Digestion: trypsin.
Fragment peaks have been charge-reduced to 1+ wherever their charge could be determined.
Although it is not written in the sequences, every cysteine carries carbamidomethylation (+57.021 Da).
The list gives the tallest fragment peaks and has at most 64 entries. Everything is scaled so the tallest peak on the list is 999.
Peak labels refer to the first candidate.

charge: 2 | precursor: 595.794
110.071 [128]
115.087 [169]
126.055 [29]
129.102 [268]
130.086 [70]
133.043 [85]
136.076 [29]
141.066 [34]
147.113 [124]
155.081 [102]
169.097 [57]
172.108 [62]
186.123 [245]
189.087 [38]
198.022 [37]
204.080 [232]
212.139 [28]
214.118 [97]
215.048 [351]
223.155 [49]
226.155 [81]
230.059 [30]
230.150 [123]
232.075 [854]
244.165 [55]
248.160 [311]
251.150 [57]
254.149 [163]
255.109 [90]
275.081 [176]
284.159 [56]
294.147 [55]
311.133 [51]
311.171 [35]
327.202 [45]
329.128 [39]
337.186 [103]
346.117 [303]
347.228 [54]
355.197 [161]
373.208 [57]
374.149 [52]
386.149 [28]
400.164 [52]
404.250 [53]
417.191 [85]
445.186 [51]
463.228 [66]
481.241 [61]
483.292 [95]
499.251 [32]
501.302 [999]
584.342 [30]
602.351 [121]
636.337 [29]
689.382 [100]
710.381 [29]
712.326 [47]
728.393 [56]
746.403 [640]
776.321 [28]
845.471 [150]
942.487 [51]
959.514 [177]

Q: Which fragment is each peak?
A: 147.113: y1 +K | 248.160: y2 +T | 347.228: y3 +V | 404.250: y4 +G | 501.302: y5 +P | 602.351: y6 +T | 689.382: y7 +S | 746.403: y8 +G | 845.471: y9 +V | 959.514: y10 +N | 232.075: b2 +AC | 346.117: b3 +N | 445.186: b4 +V | 129.102: y1-H2O | 130.086: y1-NH3 | 230.150: y2-H2O | 483.292: y5-H2O | 584.342: y6-H2O | 728.393: y8-H2O | 942.487: y10-NH3 | 204.080: a2 | 417.191: a4 | 155.081: internal PG | 186.123: internal NV-CO | 189.087: internal ST | 214.118: internal NV | 254.149: internal PGV | 275.081: internal CN | 355.197: internal TPGV | 374.149: internal CNV | 133.043: C(cam) immonium

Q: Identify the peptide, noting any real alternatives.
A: ACNVGSTPGVTK 99%

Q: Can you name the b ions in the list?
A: b2, b3 and b4.

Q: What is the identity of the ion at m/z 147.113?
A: Peak m/z 147.113 -> y1: the last residue (K), charge 1+.

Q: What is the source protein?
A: Guanine nucleotide-binding protein-like 3 homolog (LOC118281266, A0A2H1W0I7, Spodoptera frugiperda), residues 292 to 303; the same sequence is also encoded elsewhere (other genes: 1).

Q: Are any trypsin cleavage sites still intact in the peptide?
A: There are none.